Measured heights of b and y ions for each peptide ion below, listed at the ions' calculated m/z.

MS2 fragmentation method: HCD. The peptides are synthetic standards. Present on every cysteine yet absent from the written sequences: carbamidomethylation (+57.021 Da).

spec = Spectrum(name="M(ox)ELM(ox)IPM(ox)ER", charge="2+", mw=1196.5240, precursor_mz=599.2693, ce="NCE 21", peaks=[(175.119, 3, "y1"), (277.085, 21, "b2"), (304.162, 2, "y2"), (390.169, 22, "b3"), (451.197, 1, "y3"), (461.230, 7, "y7++"), (537.205, 25, "b4"), (548.250, 100, "y4"), (650.289, 47, "b5"), (661.334, 21, "y5"), (808.369, 30, "y6"), (921.453, 23, "y7"), (1050.496, 2, "y8")])

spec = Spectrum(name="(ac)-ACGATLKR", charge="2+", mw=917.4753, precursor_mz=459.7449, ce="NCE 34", peaks=[(175.119, 40, "y1"), (259.176, 5, "y4++"), (274.086, 14, "b2"), (294.695, 6, "y5++"), (303.214, 13, "y2"), (323.206, 21, "y6++"), (331.107, 17, "b3"), (402.144, 4, "b4"), (403.221, 89, "y7++"), (416.298, 16, "y3"), (517.346, 44, "y4"), (588.383, 28, "y5"), (645.404, 100, "y6"), (805.435, 24, "y7")])

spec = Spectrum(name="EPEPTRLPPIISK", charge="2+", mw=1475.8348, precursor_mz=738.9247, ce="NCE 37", peaks=[(147.113, 41, "y1"), (227.103, 16, "b2"), (234.145, 100, "y2"), (347.229, 28, "y3"), (460.745, 14, "b8++"), (509.272, 10, "b9++"), (557.366, 7, "y5"), (561.356, 10, "y10++"), (625.877, 3, "y11++"), (654.419, 19, "y6"), (674.403, 4, "y12++"), (710.347, 12, "b6"), (767.503, 3, "y7"), (823.431, 15, "b7"), (920.484, 4, "b8"), (1121.704, 23, "y10"), (1130.620, 41, "b10"), (1243.704, 13, "b11"), (1250.747, 6, "y11"), (1330.737, 4, "b12")])

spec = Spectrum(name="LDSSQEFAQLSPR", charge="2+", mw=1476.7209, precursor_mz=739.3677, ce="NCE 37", peaks=[(175.119, 29, "y1"), (229.118, 51, "b2"), (272.172, 46, "y2"), (316.150, 14, "b3"), (359.204, 58, "y3"), (472.288, 27, "y4"), (600.346, 37, "y5"), (671.383, 73, "y6"), (818.452, 100, "y7"), (947.495, 78, "y8"), (1075.553, 41, "y9"), (1162.585, 26, "y10"), (1249.617, 27, "y11"), (1364.644, 14, "y12")])

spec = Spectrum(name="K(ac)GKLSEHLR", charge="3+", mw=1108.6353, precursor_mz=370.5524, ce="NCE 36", peaks=[(175.119, 82, "y1"), (213.135, 36, "y3++"), (228.134, 18, "b2"), (288.203, 83, "y2"), (321.172, 6, "y5++"), (356.229, 10, "b3"), (377.714, 5, "y6++"), (411.727, 1, "b7++"), (425.262, 81, "y3"), (441.761, 3, "y7++"), (469.313, 8, "b4"), (470.272, 4, "y8++"), (554.305, 27, "y4"), (556.345, 5, "b5"), (641.337, 100, "y5"), (685.388, 2, "b6"), (754.421, 79, "y6")])

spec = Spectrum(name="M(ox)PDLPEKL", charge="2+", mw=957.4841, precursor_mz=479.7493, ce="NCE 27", peaks=[(132.102, 52, "y1"), (243.650, 4, "y4++"), (245.095, 28, "b2"), (260.197, 56, "y2"), (360.122, 20, "b3"), (389.239, 12, "y3"), (406.232, 21, "y7++"), (414.202, 11, "b7++"), (473.206, 65, "b4"), (486.292, 100, "y4"), (570.259, 8, "b5"), (599.376, 32, "y5"), (699.302, 53, "b6"), (714.403, 40, "y6"), (811.456, 51, "y7")])

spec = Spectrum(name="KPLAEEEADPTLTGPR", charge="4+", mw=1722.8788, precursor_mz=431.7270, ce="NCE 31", peaks=[(175.119, 17, "y1"), (226.155, 40, "b2"), (272.172, 14, "y2"), (329.193, 20, "y3"), (339.239, 51, "b3"), (371.216, 20, "y7++"), (399.206, 3, "b7++"), (410.276, 100, "b4"), (430.241, 31, "y4"), (539.319, 100, "b5"), (543.325, 14, "y5"), (644.373, 14, "y6"), (668.361, 77, "b6"), (741.425, 17, "y7"), (797.404, 26, "b7"), (798.399, 9, "y15++"), (983.468, 6, "b9")])

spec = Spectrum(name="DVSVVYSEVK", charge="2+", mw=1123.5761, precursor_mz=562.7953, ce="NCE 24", peaks=[(147.113, 3, "y1"), (215.103, 39, "b2"), (246.181, 3, "y2"), (302.135, 13, "b3"), (362.697, 2, "y6++"), (375.224, 2, "y3"), (401.203, 8, "b4"), (412.232, 1, "y7++"), (455.748, 4, "y8++"), (462.256, 8, "y4"), (500.271, 4, "b5"), (625.319, 31, "y5"), (724.388, 67, "y6"), (823.456, 19, "y7"), (910.488, 100, "y8")])

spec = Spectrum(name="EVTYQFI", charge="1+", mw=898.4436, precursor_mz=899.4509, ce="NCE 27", peaks=[(132.102, 36, "y1"), (229.118, 52, "b2"), (279.170, 23, "y2"), (330.166, 100, "b3"), (407.229, 60, "y3"), (493.229, 26, "b4"), (621.288, 50, "b5"), (768.356, 44, "b6")])

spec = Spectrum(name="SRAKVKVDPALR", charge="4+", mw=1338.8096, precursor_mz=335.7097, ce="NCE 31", peaks=[(158.092, 8, "b3++"), (175.119, 49, "y1"), (222.140, 2, "b4++"), (228.650, 19, "y4++"), (244.140, 10, "b2"), (271.674, 5, "b5++"), (288.203, 100, "y2"), (295.515, 30, "b8+++"), (315.178, 5, "b3"), (327.866, 8, "b9+++"), (335.722, 20, "b6++"), (359.240, 58, "y3"), (385.256, 33, "b7++"), (442.769, 52, "b8++"), (443.272, 46, "b4"), (456.293, 84, "y4"), (491.296, 13, "b9++"), (526.814, 2, "b10++"), (542.341, 13, "b5"), (670.436, 5, "b6"), (769.504, 3, "b7")])

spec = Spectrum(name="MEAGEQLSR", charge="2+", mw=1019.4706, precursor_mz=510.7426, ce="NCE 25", peaks=[(175.119, 4, "y1"), (261.090, 53, "b2"), (262.151, 7, "y2"), (332.127, 12, "b3"), (375.235, 8, "y3"), (380.701, 6, "y7++"), (389.149, 2, "b4"), (445.222, 4, "y8++"), (503.294, 10, "y4"), (518.192, 2, "b5"), (632.336, 5, "y5"), (689.358, 30, "y6"), (759.334, 1, "b7"), (760.395, 100, "y7"), (889.437, 23, "y8")])

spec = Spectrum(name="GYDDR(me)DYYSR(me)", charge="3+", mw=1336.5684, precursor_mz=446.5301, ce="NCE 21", peaks=[(189.135, 2, "y1"), (221.092, 5, "b2"), (276.167, 2, "y2"), (439.230, 5, "y3"), (444.222, 2, "y6++"), (501.736, 11, "y7++"), (559.249, 100, "y8++"), (621.263, 2, "b5"), (640.781, 1, "y9++")])

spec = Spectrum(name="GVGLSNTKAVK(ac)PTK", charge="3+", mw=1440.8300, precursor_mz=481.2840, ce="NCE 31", peaks=[(147.113, 6, "y1"), (157.097, 17, "b2"), (214.119, 5, "b3"), (248.160, 2, "y2"), (327.203, 3, "b4"), (345.213, 24, "y3"), (457.787, 2, "y8++"), (514.809, 5, "y9++"), (515.319, 10, "y4"), (549.319, 4, "b11++"), (558.325, 26, "y10++"), (614.387, 4, "y5"), (614.867, 6, "y11++"), (643.377, 100, "y12++"), (685.424, 14, "y6"), (813.519, 7, "y7"), (914.567, 4, "y8"), (1028.610, 2, "y9"), (1115.642, 4, "y10")])

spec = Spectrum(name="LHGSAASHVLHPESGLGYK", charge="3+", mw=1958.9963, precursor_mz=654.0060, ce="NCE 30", peaks=[(147.113, 14, "y1"), (251.150, 68, "b2"), (308.172, 8, "b3"), (310.176, 4, "y2"), (367.198, 8, "y3"), (381.188, 14, "b8++"), (395.204, 2, "b4"), (425.719, 3, "y8++"), (430.722, 16, "b9++"), (487.264, 3, "b10++"), (494.248, 17, "y9++"), (555.794, 8, "b11++"), (624.335, 11, "y6"), (668.854, 4, "y12++"), (712.370, 3, "y13++"), (761.369, 6, "b8"), (783.407, 3, "y15++"), (825.921, 3, "b17++"), (826.923, 14, "y16++"), (850.430, 67, "y8"), (855.434, 100, "y17++"), (860.437, 21, "b9"), (973.521, 9, "b10"), (987.489, 21, "y9"), (1100.573, 17, "y10"), (1199.642, 4, "y11")])